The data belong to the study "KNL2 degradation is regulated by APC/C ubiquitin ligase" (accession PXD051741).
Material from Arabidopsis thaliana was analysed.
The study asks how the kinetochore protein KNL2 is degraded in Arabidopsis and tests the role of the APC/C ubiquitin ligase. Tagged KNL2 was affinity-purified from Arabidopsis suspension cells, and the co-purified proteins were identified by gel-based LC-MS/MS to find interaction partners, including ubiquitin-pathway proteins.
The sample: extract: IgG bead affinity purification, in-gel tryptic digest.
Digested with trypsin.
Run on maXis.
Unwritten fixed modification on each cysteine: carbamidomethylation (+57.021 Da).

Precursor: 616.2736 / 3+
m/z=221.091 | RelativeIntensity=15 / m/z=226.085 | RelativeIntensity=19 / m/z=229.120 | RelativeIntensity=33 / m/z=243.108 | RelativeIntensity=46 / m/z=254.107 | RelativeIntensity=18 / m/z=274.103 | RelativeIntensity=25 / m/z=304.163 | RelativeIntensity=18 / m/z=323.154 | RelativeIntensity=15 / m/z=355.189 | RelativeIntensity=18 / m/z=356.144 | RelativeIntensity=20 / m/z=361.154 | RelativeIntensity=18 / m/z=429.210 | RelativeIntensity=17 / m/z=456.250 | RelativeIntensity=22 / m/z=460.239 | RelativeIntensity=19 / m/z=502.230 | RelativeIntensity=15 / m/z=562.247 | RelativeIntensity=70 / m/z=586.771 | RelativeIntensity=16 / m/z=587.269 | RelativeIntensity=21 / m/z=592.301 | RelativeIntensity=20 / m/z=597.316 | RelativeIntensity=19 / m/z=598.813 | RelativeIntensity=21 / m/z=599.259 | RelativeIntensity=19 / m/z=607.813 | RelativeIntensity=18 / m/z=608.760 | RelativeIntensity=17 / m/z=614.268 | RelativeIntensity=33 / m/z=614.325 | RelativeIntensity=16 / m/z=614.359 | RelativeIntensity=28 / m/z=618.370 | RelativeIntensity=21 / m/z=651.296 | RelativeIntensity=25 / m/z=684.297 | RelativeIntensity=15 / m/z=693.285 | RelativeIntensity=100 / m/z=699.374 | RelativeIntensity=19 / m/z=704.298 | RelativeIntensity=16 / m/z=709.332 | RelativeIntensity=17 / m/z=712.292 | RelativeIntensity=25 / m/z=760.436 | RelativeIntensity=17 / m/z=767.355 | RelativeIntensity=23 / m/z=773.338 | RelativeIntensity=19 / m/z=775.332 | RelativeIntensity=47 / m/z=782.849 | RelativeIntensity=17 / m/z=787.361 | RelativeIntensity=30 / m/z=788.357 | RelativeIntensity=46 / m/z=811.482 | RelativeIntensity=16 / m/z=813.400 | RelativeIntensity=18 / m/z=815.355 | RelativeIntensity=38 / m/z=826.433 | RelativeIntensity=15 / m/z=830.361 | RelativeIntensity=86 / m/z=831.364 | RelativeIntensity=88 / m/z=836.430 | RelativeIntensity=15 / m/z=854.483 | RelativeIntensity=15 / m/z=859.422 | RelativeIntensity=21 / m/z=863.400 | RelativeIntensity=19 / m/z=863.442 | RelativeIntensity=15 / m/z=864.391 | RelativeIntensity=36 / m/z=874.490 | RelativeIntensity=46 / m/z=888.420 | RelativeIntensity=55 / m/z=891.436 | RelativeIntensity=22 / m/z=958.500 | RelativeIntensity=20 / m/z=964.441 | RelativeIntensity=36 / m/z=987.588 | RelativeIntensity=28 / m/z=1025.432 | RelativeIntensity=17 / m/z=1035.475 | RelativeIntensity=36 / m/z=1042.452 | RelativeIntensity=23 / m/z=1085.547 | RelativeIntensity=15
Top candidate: ANSCIEHATGIMEEER (confident)
Modified residues: only the fixed ones
Molecular formula: C73H119N23O29S2
Calculated monoisotopic mass: 1845.7985 Da
Mass error: +0.2 ppm
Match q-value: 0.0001
Stretches of unproven order: A1-N2, S3-I5, G10-I11, E15-R16
Annotation: 304.163: y2, 562.247: y4, 693.285: y5, 863.400: y7, 964.441: y8, 1035.475: y9, 586.771: y10++, 651.296: y11++, 831.364: y14++, 788.357: y6-H2O, 361.154: internal-SCI, 587.269: y10++ isotope